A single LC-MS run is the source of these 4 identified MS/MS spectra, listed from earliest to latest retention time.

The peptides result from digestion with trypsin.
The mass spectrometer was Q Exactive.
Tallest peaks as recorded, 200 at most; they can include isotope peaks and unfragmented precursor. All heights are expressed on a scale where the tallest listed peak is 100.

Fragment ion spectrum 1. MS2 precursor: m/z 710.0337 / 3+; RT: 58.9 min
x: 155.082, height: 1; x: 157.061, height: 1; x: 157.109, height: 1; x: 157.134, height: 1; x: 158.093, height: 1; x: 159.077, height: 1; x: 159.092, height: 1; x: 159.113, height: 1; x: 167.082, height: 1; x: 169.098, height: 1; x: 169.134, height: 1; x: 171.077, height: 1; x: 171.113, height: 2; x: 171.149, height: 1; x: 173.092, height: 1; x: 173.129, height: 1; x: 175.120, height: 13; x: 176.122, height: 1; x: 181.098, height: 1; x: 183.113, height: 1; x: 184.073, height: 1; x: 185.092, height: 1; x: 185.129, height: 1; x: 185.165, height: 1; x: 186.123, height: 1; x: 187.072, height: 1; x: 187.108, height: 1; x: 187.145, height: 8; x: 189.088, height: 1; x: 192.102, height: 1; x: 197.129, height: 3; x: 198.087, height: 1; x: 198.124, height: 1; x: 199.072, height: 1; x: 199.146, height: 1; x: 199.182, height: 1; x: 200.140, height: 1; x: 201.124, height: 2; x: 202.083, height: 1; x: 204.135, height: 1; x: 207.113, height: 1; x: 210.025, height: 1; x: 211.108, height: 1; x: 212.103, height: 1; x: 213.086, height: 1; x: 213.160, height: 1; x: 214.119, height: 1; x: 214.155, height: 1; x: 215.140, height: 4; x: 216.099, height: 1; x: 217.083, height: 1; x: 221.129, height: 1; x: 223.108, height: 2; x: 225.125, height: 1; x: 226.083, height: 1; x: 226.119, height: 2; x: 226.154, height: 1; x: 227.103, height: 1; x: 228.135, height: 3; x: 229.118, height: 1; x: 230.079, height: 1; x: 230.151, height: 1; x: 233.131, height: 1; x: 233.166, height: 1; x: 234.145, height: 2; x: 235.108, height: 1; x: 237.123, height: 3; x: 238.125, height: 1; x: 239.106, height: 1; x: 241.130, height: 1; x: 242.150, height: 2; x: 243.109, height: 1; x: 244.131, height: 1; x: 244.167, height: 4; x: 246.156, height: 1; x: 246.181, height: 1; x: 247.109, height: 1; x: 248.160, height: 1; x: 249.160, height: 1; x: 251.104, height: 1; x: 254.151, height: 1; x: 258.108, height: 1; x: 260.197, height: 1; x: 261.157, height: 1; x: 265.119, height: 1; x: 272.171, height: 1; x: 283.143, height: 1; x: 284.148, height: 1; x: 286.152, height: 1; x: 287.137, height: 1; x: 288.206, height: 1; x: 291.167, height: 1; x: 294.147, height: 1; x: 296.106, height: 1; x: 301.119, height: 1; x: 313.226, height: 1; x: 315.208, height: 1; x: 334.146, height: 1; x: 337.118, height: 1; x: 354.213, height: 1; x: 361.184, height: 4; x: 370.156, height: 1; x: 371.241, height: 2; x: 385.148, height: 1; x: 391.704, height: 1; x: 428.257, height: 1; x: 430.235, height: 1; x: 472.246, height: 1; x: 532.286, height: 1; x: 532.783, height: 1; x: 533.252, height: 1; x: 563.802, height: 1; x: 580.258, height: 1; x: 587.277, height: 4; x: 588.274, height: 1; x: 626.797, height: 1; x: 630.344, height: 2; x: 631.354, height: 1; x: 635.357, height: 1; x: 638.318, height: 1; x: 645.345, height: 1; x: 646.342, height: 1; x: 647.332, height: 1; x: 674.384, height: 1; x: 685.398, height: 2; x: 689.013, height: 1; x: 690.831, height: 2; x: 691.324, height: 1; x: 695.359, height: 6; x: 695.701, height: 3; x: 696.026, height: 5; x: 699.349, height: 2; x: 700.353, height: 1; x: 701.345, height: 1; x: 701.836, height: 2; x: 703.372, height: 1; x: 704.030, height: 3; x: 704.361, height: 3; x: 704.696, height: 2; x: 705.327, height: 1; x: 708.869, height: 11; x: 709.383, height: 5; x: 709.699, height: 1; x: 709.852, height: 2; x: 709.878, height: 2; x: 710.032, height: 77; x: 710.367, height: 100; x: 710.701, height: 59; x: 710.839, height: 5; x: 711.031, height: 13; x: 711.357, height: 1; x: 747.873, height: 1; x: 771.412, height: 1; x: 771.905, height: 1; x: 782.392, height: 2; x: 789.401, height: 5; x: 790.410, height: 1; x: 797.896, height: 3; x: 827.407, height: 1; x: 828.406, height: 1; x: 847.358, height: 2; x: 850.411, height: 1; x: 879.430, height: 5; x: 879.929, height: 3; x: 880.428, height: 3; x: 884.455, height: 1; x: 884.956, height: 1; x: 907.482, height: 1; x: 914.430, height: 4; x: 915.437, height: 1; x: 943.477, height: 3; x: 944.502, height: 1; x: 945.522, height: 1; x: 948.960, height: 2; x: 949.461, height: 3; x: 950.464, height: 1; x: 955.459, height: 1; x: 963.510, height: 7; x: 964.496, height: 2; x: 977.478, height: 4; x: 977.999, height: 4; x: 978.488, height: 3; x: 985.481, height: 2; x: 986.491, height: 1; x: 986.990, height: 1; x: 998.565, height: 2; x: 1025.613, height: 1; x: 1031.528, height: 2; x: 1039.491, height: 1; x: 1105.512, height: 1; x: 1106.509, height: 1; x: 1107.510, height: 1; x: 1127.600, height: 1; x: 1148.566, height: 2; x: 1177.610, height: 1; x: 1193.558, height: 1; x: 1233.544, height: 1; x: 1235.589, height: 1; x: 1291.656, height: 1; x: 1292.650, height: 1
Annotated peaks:
- y1-H2O, 157.109
- y1-NH3, 158.093
- y1, 175.120
- y1 13C, 176.122
- y3 2+, 181.098
- b3 2+, 186.123
- a2, 187.145
- b2-H2O, 197.129
- b2, 215.140
- y2-H2O, 286.152
- y2-NH3, 287.137
- y5 2+, 294.147
- b3-NH3, 354.213
- y3, 361.184
- b3, 371.241
- b7-NH3 2+, 430.235
- b9 2+, 563.802
- y5, 587.277
- y11 2+, 626.797
- b5, 635.357
- y12 2+, 690.831
- p-H2O 3+, 704.030
- p-H2O 3+ 13C, 704.361
- p-H2O 3+ 13C2, 704.696
- p 3+, 710.032
- p 3+ 13C, 710.367
- p 3+ 13C2, 710.701
- p 3+ 13C3, 711.031
- b13 2+, 771.412
- y14 2+, 797.896
- y7-NH3, 827.407
- y7-NH3 13C, 828.406
- y15 2+, 879.430
- y15 2+ 13C, 879.929
- y15 2+ 13C2, 880.428
- b15 2+, 884.455
- b15 2+ 13C, 884.956
- y8-NH3, 914.430
- y8-NH3 13C, 915.437
- b8-H2O, 945.522
- y16-NH3 2+, 948.960
- y16-NH3 2+ 13C, 949.461
- b17 2+, 977.478
- y9-NH3, 985.481
- y9-NH3 13C, 986.491
Interpretation: TIRYTIQSYASTRPEGER
ID confidence: 99%
Measured neutral mass: 2127.079 Da

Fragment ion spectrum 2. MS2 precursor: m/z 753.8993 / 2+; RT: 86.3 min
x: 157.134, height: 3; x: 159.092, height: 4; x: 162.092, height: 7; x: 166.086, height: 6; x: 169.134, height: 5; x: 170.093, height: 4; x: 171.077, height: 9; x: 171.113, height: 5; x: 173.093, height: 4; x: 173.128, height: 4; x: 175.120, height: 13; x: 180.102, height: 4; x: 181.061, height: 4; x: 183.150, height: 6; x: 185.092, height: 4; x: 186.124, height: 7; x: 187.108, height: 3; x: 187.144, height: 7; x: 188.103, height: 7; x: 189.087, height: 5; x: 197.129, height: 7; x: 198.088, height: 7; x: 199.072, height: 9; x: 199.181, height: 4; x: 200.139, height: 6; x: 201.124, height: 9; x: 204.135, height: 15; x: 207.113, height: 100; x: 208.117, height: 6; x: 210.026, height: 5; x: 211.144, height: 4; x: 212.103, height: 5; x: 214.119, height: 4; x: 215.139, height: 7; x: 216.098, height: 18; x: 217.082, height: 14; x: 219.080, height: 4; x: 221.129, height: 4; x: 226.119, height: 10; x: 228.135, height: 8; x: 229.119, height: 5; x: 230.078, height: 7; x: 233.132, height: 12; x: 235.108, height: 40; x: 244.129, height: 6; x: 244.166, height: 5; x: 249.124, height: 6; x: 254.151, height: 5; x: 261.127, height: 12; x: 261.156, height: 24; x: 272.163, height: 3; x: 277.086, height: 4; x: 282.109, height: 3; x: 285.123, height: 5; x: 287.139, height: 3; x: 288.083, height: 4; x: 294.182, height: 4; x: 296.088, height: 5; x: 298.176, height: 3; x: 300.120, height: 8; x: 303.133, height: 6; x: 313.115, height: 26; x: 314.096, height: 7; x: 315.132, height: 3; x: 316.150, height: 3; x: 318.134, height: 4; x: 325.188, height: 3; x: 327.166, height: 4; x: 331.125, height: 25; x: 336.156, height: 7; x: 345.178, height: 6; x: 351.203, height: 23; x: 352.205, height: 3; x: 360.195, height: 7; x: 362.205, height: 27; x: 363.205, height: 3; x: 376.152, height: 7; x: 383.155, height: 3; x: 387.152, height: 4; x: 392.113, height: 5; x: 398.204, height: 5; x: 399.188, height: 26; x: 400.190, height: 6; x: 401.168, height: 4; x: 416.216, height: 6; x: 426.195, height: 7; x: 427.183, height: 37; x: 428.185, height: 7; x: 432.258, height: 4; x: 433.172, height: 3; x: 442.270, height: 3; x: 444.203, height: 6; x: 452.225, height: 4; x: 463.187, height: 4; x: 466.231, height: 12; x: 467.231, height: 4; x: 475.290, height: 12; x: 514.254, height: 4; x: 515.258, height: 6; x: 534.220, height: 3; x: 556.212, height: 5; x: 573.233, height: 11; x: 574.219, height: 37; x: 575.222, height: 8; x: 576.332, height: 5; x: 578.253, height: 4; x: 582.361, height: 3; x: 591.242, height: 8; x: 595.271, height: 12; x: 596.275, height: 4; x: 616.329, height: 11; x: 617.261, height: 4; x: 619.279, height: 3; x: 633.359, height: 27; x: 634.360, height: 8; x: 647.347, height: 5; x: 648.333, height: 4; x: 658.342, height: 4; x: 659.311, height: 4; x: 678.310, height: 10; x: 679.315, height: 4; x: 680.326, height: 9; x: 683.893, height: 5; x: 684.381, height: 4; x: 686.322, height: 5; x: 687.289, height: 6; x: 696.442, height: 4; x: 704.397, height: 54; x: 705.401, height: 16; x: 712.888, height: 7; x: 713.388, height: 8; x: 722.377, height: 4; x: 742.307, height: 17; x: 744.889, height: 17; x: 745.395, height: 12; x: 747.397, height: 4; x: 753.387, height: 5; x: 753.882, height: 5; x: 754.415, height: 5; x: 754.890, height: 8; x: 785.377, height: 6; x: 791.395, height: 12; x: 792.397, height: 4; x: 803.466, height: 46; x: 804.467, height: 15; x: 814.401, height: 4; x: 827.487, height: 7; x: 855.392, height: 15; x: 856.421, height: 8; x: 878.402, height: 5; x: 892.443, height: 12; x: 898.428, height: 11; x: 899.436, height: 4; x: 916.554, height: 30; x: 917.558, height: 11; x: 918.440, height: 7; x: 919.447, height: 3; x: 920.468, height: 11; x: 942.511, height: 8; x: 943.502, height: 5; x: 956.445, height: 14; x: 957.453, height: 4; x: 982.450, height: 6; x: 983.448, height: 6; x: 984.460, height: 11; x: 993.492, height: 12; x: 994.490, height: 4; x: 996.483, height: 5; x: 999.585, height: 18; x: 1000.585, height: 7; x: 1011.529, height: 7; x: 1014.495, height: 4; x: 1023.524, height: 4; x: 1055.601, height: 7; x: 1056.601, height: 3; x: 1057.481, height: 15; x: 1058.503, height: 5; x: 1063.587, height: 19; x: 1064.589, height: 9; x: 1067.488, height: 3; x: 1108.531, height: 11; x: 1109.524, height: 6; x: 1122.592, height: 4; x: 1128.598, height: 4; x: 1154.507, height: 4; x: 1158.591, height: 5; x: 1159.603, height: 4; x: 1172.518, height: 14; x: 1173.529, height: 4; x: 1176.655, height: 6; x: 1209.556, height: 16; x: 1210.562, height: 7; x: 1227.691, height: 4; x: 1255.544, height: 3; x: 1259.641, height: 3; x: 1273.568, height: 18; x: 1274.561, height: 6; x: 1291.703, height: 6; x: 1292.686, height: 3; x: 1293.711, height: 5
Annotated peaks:
- VA internal, 171.113
- TL-CO internal, 187.144
- a2, 188.103
- TL-H2O internal, 197.129
- b2-H2O, 198.088
- b2-NH3, 199.072
- DI-CO internal, 201.124
- TL internal, 215.139
- b2, 216.098
- VAG internal, 228.135
- DI internal, 229.119
- IM[Oxidation]-CO internal, 233.132
- y2-NH3, 244.129
- GTL-H2O internal, 254.151
- IM[Oxidation] internal, 261.127
- y2, 261.156
- GTL internal, 272.163
- a3, 303.133
- b3-H2O, 313.115
- b3-NH3, 314.096
- SDI internal, 316.150
- b3, 331.125
- y3-NH3, 345.178
- M[Oxidation]IV internal, 360.195
- y3, 362.205
- y3 13C, 363.205
- DIM[Oxidation] internal, 376.152
- b4-H2O, 426.195
- b4-NH3, 427.183
- b4-NH3 13C, 428.185
- SDIM[Oxidation] internal, 463.187
- y4, 475.290
- b5-H2O, 573.233
- b5-NH3, 574.219
- b5-NH3 13C, 575.222
- y5, 576.332
- b5, 591.242
- y6-NH3, 616.329
- y6, 633.359
- y6 13C, 634.360
- b6-H2O, 686.322
- y7, 704.397
- y7 13C, 705.401
- p-H2O 2+, 744.889
- p-H2O 2+ 13C, 745.395
- b7-H2O, 785.377
- y8, 803.466
- y8 13C, 804.467
- b8-H2O, 856.421
- y9, 916.554
- y9 13C, 917.558
- y10-CH4SO, 999.585
- y10-CH4SO 13C, 1000.585
- b10-H2O, 1014.495
- y10, 1063.587
- y10 13C, 1064.589
- y11, 1176.655
- y12-CH4SO, 1227.691
- y12, 1291.703
Interpretation: QSDIM[Oxidation]IVAGTLTNK
ID confidence: 99%
Measured neutral mass: 1505.784 Da

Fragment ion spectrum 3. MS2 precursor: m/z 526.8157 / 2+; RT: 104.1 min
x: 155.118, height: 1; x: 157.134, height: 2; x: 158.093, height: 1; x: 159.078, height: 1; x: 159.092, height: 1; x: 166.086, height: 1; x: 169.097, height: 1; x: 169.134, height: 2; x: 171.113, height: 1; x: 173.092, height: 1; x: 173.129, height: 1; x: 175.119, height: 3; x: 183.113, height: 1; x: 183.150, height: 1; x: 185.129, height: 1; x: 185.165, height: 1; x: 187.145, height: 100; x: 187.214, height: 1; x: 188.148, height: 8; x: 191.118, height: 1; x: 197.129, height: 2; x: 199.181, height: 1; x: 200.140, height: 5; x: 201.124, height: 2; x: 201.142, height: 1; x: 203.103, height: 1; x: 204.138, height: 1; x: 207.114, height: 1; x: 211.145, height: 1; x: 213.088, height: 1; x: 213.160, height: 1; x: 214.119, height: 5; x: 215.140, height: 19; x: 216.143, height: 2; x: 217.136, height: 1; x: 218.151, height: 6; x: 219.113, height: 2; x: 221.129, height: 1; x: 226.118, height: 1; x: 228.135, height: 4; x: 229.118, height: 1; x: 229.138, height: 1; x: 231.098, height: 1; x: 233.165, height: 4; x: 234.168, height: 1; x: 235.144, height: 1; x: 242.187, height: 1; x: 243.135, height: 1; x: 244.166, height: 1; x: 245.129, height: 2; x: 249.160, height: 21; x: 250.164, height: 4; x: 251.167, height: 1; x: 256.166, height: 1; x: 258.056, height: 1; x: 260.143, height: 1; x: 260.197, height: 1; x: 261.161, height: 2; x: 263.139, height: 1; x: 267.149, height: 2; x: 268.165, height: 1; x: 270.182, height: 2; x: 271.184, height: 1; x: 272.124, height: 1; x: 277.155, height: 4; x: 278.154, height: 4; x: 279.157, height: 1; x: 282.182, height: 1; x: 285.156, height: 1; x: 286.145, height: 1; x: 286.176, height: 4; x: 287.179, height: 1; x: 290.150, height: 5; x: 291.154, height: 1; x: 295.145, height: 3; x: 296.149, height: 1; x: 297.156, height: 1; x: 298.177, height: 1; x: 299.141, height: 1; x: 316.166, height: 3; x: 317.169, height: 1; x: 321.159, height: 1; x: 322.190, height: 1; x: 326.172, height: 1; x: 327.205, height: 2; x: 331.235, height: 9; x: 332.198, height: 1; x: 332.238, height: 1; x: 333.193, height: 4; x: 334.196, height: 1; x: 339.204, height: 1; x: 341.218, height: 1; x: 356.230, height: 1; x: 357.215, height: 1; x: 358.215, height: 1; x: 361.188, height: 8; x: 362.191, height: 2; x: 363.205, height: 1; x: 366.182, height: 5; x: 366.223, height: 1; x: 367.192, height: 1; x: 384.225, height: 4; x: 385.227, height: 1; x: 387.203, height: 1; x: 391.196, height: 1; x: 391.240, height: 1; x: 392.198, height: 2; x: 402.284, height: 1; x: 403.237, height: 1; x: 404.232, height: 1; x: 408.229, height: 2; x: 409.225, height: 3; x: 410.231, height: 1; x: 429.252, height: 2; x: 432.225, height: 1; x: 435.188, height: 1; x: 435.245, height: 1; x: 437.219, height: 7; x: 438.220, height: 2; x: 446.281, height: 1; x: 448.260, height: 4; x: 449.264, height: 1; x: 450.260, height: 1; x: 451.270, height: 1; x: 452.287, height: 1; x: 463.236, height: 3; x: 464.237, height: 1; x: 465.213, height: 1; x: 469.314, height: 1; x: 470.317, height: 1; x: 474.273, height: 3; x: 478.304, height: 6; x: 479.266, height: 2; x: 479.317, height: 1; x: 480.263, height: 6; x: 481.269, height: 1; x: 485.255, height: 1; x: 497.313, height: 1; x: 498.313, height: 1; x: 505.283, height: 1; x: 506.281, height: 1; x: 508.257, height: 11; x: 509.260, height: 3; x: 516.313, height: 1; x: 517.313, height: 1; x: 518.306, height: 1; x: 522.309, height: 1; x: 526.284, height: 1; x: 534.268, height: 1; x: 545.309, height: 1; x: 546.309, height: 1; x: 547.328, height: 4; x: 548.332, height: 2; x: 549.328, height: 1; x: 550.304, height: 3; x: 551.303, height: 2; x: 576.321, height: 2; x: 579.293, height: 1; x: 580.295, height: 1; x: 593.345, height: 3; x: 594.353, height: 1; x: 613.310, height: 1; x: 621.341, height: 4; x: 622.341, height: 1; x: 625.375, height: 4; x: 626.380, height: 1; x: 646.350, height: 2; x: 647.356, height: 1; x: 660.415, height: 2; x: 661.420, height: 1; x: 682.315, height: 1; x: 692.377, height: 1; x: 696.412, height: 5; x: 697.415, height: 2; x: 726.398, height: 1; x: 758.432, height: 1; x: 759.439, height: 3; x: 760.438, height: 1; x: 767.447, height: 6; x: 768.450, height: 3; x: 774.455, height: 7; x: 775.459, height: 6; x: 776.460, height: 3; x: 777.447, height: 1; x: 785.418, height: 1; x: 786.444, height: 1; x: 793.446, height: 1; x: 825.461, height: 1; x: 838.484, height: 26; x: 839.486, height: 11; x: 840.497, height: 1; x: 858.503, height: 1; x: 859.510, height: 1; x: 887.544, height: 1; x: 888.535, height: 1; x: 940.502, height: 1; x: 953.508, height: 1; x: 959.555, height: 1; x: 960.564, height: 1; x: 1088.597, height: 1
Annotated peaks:
- IA-CO internal, 157.134
- IA internal, 185.129
- a2, 187.145
- a2 13C, 188.148
- AF-CO internal, 191.118
- b2-H2O, 197.129
- y2-H2O, 200.140
- y2-NH3, 201.124
- y2-H2O 13C, 201.142
- AAA internal, 214.119
- b2, 215.140
- b2 13C, 216.143
- y2, 218.151
- AF internal, 219.113
- FI-CO internal, 233.165
- FI-CO internal 13C, 234.168
- IAA internal, 256.166
- FI internal, 261.161
- FF-CO internal, 267.149
- b3-H2O, 268.165
- b3, 286.176
- b3 13C, 287.179
- AAF internal, 290.150
- AAF internal 13C, 291.154
- FF internal, 295.145
- FF internal 13C, 296.149
- IAAA internal, 327.205
- y3, 331.235
- FIA internal, 332.198
- y3 13C, 332.238
- b4-H2O, 339.204
- b4, 357.215
- AAAF internal, 361.188
- AAAF internal 13C, 362.191
- AFF internal, 366.182
- y7 2+, 384.225
- FFI internal, 408.229
- AAFF internal, 437.219
- AAFF internal 13C, 438.220
- y4, 478.304
- AFFI internal, 479.266
- y5, 625.375
- y5 13C, 626.380
- y6, 696.412
- y6 13C, 697.415
- y7, 767.447
- y7 13C, 768.450
- y8, 838.484
- y8 13C, 839.486
- y8 13C2, 840.497
Interpretation: TIAAAFFIAK
ID confidence: 99%
Measured neutral mass: 1051.617 Da

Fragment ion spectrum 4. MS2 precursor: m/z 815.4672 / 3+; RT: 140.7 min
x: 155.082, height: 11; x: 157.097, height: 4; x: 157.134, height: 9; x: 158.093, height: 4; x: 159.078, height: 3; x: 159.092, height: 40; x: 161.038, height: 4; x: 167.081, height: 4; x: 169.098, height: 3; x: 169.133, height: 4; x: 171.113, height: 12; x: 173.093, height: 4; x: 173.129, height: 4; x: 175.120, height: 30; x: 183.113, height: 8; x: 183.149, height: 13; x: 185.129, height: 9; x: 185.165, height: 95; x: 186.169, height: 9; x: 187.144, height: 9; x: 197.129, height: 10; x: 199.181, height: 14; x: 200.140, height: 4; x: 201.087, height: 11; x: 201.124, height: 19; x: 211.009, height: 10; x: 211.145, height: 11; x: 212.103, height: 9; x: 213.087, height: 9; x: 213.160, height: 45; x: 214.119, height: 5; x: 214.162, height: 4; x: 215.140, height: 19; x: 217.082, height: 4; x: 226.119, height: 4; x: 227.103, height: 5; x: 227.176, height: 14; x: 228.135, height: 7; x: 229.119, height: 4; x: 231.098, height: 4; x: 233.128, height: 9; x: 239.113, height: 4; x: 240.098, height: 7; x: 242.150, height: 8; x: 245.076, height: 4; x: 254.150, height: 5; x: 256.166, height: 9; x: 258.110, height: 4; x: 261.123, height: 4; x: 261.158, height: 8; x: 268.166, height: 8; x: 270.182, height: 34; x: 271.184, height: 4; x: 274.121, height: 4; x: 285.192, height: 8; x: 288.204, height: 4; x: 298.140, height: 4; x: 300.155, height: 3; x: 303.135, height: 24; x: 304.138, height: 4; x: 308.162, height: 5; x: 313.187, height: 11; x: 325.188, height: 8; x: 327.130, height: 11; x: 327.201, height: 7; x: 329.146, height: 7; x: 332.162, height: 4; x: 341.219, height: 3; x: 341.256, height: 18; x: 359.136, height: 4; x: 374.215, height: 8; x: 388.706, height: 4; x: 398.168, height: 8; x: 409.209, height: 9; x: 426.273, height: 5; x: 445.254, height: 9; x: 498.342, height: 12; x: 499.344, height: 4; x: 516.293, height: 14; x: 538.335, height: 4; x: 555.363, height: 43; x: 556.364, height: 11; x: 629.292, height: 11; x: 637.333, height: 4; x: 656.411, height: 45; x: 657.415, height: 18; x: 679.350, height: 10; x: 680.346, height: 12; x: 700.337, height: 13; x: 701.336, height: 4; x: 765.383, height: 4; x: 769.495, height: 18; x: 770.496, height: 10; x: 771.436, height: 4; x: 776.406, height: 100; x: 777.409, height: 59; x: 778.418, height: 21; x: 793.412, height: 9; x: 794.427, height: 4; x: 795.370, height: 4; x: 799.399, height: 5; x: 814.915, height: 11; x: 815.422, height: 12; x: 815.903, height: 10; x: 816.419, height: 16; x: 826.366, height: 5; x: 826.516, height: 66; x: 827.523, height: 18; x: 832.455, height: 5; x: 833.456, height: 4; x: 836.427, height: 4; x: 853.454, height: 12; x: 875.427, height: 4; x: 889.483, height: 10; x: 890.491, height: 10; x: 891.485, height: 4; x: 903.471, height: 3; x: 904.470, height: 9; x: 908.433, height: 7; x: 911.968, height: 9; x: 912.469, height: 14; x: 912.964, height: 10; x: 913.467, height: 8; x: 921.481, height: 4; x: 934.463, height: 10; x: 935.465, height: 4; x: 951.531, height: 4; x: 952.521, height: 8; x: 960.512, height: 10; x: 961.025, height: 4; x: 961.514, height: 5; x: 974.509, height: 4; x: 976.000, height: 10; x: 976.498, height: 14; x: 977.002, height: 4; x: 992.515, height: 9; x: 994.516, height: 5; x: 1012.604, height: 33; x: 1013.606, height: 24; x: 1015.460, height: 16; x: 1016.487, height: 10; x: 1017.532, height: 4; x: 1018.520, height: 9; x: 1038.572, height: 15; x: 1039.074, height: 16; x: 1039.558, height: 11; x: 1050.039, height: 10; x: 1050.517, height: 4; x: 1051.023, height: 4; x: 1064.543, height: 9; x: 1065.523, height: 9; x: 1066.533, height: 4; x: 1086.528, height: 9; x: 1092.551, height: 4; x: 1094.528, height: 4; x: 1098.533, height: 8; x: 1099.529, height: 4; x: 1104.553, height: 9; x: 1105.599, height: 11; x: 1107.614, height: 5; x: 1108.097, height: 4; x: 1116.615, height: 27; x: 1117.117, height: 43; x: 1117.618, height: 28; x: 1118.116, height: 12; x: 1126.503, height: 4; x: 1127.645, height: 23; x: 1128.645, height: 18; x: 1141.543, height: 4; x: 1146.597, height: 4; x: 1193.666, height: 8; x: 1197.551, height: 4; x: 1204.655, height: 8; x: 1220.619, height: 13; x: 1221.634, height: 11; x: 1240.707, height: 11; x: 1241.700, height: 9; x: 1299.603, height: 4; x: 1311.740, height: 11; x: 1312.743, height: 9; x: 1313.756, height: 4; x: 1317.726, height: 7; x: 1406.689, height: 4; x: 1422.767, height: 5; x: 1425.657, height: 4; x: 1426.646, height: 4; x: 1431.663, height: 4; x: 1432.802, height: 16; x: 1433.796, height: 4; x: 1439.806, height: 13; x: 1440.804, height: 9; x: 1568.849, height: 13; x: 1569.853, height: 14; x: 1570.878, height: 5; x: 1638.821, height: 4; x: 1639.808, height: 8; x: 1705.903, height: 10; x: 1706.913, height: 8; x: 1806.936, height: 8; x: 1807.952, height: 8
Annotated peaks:
- GP internal, 155.082
- VG internal, 157.097
- AL-CO internal, 157.134
- y1-NH3, 158.093
- TG internal, 159.078
- imm W, 159.092
- GL internal, 171.113
- y1, 175.120
- PL-CO internal, 183.149
- AL internal, 185.129
- a2, 185.165
- a2 13C, 186.169
- IT-CO internal, 187.144
- IT-H2O internal, 197.129
- LL-CO internal, 199.181
- LD-CO internal, 201.124
- PL internal, 211.145
- b2, 213.160
- GVG internal, 214.119
- b2 13C, 214.162
- IT internal, 215.140
- LL internal, 227.176
- LD internal, 229.119
- TH internal, 239.113
- EQ-H2O internal, 240.098
- VGV internal, 256.166
- EQ internal, 258.110
- GPL internal, 268.166
- b3, 270.182
- b3 13C, 271.184
- y2, 288.204
- ALD internal, 300.155
- QAL internal, 313.187
- EQA internal, 329.146
- DWG internal, 359.136
- b5, 426.273
- y4, 498.342
- y4 13C, 499.344
- y5-NH3, 538.335
- y5, 555.363
- y5 13C, 556.364
- y6, 656.411
- y6 13C, 657.415
- y7, 769.495
- y7 13C, 770.496
- y14-NH3 2+, 776.406
- y8, 826.516
- y8 13C, 827.523
- y15 2+, 853.454
- y17 2+, 960.512
- y9, 1012.604
- y9 13C, 1013.606
- y19 2+, 1038.572
- y19 2+ 13C, 1039.074
- y21-H2O 2+, 1107.614
- y21-NH3 2+, 1108.097
- y21 2+, 1116.615
- y21 2+ 13C, 1117.117
- y21 2+ 13C2, 1117.618
- y21 2+ 13C3, 1118.116
- y11, 1240.707
- y11 13C, 1241.700
- y12, 1311.740
- y12 13C, 1312.743
- y12 13C2, 1313.756
- y13-NH3, 1422.767
- y13, 1439.806
- y13 13C, 1440.804
- y14, 1568.849
- y14 13C, 1569.853
- y15, 1705.903
- y15 13C, 1706.913
- y16, 1806.936
- y16 13C, 1807.952
Interpretation: LVGVGVITHEQALDWGLTGPLLR
ID confidence: 99%
Measured neutral mass: 2443.380 Da